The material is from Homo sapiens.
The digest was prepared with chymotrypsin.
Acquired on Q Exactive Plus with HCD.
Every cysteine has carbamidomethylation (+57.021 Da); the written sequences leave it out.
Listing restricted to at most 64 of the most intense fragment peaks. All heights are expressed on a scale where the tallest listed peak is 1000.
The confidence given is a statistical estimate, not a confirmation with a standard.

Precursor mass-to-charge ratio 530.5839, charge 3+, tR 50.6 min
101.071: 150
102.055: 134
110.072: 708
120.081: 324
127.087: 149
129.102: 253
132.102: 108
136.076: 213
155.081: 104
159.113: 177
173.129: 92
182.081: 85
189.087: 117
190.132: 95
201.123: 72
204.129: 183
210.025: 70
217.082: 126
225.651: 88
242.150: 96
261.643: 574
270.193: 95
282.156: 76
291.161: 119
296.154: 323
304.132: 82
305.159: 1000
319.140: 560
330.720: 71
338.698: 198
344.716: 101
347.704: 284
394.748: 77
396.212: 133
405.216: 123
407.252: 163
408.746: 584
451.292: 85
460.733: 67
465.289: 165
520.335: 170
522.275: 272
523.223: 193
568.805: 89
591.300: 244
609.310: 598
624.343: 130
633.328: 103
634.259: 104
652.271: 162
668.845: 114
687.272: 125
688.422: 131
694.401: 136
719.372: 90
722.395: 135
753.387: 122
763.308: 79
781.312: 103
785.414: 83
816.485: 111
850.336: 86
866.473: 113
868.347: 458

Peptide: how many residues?
It has 13 residues.

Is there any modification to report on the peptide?
None to report.

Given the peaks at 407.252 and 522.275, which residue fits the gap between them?
They sit 115.023 apart, and that matches aspartate (D) (residue mass 115.027).

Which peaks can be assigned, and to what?
102.06 Imm-E, 110.07 Imm-H, 120.08 Imm-F, 127.09 b2-NH3++, 136.08 Imm-Y, 173.13 int SI-CO, 182.08 y1, 189.09 int SE-CO, 201.12 int SI, 204.13 b3++, 217.08 int SE, 261.64 b4++, 270.19 b2, 296.15 b5-H2O++, 305.16 b5++, 319.14 y2, 396.21 b7-H2O++, 405.22 b7++, 407.25 b3, 460.73 b8-H2O++, 522.28 b4, 591.30 b5-H2O, 609.31 b5, 634.26 y5-H2O, 652.27 y5, 694.40 a6, 722.40 b6, 763.31 y6-H2O, 781.31 y6, 850.34 y7-H2O, 868.35 y7

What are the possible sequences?
RLHDSISEEGFHY 99%

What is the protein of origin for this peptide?
Calcium/calmodulin-dependent protein kinase type II subunit beta (CAMK2B, Q13554), residues 75 to 87; the same sequence is also encoded elsewhere (other genes: 2).